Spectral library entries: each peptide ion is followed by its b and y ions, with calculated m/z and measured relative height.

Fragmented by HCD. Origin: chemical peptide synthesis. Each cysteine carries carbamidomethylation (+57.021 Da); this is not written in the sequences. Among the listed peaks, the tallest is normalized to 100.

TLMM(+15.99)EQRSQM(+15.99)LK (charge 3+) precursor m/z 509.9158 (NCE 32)
<pre>
147.1128,"33" "y1"
215.1390,"31" "b2"
260.1969,"13" "y2"
407.2323,"3" "y3"
453.7449,"8" "y7++"
518.2662,"9" "y8++"
591.7839,"29" "y9++"
657.3041,"100" "y10++"
713.8462,"13" "y11++"
</pre>

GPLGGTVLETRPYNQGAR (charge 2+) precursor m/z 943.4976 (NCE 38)
<pre>
155.0815,"78" "b2"
175.1190,"64" "y1"
246.1561,"3" "y2"
268.1656,"14" "b3"
303.1775,"14" "y3"
325.1870,"14" "b4"
382.2085,"7" "b5"
431.2361,"12" "y4"
483.2562,"12" "b6"
531.7756,"50" "y9++"
545.2791,"9" "y5"
582.3246,"7" "b7"
596.2969,"2" "y10++"
652.8389,"3" "y11++"
702.3731,"9" "y12++"
708.3423,"3" "y6"
752.8970,"5" "y13++"
781.4077,"10" "y14++"
805.3951,"100" "y7"
809.9185,"14" "y15++"
824.4512,"3" "b9"
866.4604,"2" "y16++"
914.9869,"9" "y17++"
925.4989,"7" "b10"
1062.5439,"17" "y9"
1081.6000,"19" "b11"
1191.5865,"3" "y10"
1304.6705,"3" "y11"
1455.7590,"2" "b14"
1711.8762,"3" "b17"
</pre>

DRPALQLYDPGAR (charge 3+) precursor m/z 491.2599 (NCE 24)
<pre>
175.1190,"1" "y1"
200.6188,"14" "y4++"
220.6162,"1" "b4++"
246.1561,"1" "y2"
258.1323,"3" "y5++"
272.1353,"3" "b2"
277.1583,"6" "b5++"
303.1775,"3" "y3"
339.6639,"5" "y6++"
341.1876,"29" "b6++"
369.1881,"1" "b3"
396.2060,"4" "y7++"
397.7296,"15" "b7++"
400.2303,"100" "y4"
440.2252,"17" "b4"
460.2352,"1" "y8++"
479.2613,"3" "b8++"
515.2573,"29" "y5"
536.7747,"1" "b9++"
553.3093,"33" "b5"
600.8222,"1" "y11++"
649.3304,"1" "b12++"
678.3206,"42" "y6"
681.3679,"53" "b6"
791.4046,"25" "y7"
794.4519,"24" "b7"
919.4632,"1" "y8"
957.5153,"1" "b8"
1072.5422,"2" "b9"
</pre>